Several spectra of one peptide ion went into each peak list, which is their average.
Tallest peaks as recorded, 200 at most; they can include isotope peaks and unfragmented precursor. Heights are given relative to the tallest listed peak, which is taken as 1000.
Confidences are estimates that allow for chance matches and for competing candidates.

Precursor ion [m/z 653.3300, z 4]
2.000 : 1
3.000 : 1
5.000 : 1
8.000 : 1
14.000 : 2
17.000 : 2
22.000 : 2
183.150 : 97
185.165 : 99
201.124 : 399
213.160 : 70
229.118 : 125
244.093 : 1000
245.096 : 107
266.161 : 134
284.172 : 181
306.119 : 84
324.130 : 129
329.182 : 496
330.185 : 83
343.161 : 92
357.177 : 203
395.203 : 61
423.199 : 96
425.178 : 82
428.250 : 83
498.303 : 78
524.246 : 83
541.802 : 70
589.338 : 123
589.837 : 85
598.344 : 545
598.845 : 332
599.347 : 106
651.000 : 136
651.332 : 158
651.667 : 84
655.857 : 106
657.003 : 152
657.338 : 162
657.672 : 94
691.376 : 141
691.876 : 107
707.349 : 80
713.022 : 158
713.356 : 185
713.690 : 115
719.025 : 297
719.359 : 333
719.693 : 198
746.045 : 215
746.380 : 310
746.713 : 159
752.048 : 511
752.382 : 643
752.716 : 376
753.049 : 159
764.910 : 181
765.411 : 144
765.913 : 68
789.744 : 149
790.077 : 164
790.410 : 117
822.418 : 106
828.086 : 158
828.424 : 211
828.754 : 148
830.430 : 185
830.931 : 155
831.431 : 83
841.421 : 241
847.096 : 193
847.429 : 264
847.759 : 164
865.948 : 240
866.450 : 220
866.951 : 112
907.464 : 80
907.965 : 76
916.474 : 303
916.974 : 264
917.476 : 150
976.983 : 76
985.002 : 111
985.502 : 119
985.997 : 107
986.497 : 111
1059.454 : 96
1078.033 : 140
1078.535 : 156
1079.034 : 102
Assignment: AGDIVGEHTAMFADIGERLEITHK (prob. 0.99)
Monoisotopic mass: 2609.2908 Da | Matched intensity: 83% | Cleavages seen: 16 of 23 | Organism: Escherichia coli
Assigned peaks:
mz,ion
284.17,y2 +HK
498.30,y4 +IT
541.80,y9^2
598.34,y10^2 +I
655.86,y11^2 +D
691.38,y12^2 +A
764.91,y13^2 +F
830.43,y14^2 +M
865.95,y15^2 +A
916.47,y16^2 +T
985.00,y17^2 +H
657.00,y17^3
1078.03,y19^2 +GE
719.03,y19^3
752.05,y20^3 +V
789.74,y21^3 +I
828.09,y22^3 +D
847.10,y23^3 +G
244.09,b3 +AGD
357.18,b4 +I
266.16,y2-18
589.34,y10-18^2
907.46,y16-18^2
329.18,a4
185.17,internal IV-28
201.12,internal DI-28
213.16,internal IV
229.12,internal DI
306.12,internal GEH-18
324.13,internal GEH
423.20,internal VGEH
425.18,internal GEHT
245.10,b3 isotope
330.19,a4 isotope
589.84,y10-18^2 isotope
598.85,y10^2 isotope
599.35,y10^2 2nd isotope
657.34,y17^3 isotope
657.67,y17^3 2nd isotope
691.88,y12^2 isotope
719.36,y19^3 isotope
719.69,y19^3 2nd isotope
752.38,y20^3 isotope
752.72,y20^3 2nd isotope
753.05,y20^3 3rd isotope
765.41,y13^2 isotope
765.91,y13^2 2nd isotope
790.08,y21^3 isotope
790.41,y21^3 2nd isotope
828.42,y22^3 isotope
828.75,y22^3 2nd isotope
830.93,y14^2 isotope
831.43,y14^2 2nd isotope
847.43,y23^3 isotope
847.76,y23^3 2nd isotope
866.45,y15^2 isotope
866.95,y15^2 2nd isotope
907.97,y16-18^2 isotope
916.97,y16^2 isotope
917.48,y16^2 2nd isotope
985.50,y17^2 isotope
986.00,y17^2 2nd isotope
986.50,y17^2 3rd isotope
1078.54,y19^2 isotope
1079.03,y19^2 2nd isotope

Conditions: The sample was sourced from Escherichia coli. The peptide ions were fragmented by HCD.